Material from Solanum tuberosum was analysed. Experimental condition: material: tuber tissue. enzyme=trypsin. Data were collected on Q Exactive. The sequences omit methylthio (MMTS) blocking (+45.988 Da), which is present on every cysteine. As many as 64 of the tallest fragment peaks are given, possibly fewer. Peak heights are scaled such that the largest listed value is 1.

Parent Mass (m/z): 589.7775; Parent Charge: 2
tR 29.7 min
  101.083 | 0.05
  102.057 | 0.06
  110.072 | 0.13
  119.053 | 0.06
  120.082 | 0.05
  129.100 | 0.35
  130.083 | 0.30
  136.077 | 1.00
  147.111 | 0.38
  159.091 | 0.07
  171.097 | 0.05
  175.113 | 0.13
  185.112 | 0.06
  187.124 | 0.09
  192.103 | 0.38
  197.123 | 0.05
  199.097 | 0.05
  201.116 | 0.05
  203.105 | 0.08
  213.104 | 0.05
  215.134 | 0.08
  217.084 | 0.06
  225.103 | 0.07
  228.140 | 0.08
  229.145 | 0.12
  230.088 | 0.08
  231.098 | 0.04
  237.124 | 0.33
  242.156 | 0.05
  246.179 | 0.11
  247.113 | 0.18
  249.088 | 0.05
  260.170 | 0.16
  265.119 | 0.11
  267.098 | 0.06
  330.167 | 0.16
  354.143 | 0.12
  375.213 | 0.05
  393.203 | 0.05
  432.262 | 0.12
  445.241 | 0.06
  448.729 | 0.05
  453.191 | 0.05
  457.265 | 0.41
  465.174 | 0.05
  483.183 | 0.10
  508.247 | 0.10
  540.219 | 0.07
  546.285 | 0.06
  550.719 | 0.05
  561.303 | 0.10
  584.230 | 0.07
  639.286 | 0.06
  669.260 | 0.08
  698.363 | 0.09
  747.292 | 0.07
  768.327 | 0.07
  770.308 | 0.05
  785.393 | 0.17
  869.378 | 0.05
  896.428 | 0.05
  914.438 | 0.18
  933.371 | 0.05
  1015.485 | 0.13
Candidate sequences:
- YTESHEWVK - 99%
Modifications: none | Elemental formula: C54H75N13O17 | Backbone bonds with an ion: 8 of 8 | Measured neutral mass: 1177.540 Da | Residues whose order the peaks leave open: none
Fragment assignments:
110.072 H immonium
136.077 Y immonium
147.111 y1
159.091 W immonium
217.084 internal ES
231.098 internal TE
237.124 a2
246.179 y2
265.119 b2
354.143 internal ESH
393.203 y6 2+
432.262 y3
453.191 internal HEW
483.183 internal ESHE
508.247 y8 2+
540.219 internal SHEW
561.303 y4
698.363 y5
747.292 b6
785.393 y6
896.428 y7-H2O
914.438 y7
933.371 b7
1015.485 y8